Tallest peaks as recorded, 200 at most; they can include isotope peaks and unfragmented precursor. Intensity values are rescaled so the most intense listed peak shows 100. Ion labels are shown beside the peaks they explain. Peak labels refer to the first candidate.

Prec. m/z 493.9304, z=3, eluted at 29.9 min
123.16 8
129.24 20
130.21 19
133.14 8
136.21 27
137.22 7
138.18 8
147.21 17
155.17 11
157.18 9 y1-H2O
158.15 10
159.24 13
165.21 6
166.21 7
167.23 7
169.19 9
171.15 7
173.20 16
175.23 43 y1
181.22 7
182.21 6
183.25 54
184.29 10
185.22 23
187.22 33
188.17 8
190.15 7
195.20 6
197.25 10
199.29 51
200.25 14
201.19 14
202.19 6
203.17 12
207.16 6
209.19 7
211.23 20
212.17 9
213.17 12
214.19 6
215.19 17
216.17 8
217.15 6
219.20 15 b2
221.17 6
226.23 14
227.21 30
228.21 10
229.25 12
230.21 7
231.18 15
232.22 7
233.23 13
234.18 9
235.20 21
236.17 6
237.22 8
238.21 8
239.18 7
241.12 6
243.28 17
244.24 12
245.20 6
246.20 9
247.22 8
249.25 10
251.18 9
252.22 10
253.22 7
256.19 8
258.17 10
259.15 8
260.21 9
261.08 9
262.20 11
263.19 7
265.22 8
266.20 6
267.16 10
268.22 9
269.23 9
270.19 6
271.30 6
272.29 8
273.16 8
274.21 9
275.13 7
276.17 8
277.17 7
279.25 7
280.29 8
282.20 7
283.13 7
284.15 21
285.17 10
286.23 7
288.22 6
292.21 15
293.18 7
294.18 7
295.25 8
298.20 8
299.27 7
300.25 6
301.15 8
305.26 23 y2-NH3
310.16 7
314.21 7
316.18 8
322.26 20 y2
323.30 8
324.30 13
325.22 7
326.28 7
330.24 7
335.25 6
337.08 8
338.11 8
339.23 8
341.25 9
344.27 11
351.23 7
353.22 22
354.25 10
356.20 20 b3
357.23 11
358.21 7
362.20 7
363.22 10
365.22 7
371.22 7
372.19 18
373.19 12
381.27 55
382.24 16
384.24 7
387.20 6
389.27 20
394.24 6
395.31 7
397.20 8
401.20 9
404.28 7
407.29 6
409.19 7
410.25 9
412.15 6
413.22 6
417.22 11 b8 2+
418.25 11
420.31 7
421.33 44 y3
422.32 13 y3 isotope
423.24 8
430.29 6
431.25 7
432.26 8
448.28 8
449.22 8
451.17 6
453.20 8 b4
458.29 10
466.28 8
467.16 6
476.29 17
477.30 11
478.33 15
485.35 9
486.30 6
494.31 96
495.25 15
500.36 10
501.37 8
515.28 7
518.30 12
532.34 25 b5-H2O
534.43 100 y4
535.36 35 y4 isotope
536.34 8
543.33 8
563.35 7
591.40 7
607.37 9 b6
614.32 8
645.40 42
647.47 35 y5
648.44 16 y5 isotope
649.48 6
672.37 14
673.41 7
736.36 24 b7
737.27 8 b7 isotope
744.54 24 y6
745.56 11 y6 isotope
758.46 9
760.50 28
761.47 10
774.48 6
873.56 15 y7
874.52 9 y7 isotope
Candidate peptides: {"AM[Oxidation]HPPGEPIIVFR": "99%"}
Modified residues: oxidation on M2 | Molecular formula: C68H106N18O17S | Precursor error: -0.7 ppm | Share of listed intensity explained: 21% | Cleavages seen: 10 of 12 | From protein: Endoplasmic reticulum resident protein 44 isoform X1 (552191, A0A7M7RAP6) | Position in protein: 220-232 | Stretches of unproven order: A1-M2, P5-G6

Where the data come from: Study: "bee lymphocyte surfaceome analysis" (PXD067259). The sample material stems from Apis mellifera. Recorded for this sample: material: hemocytes; extract: cell-surface tryptic shaving peptides. For digestion, trypsin was used. Acquisition details: instrument Orbitrap Exploris 240, fragmentation HCD. Fragments were measured at unit resolution, so match them within 0.5 m/z.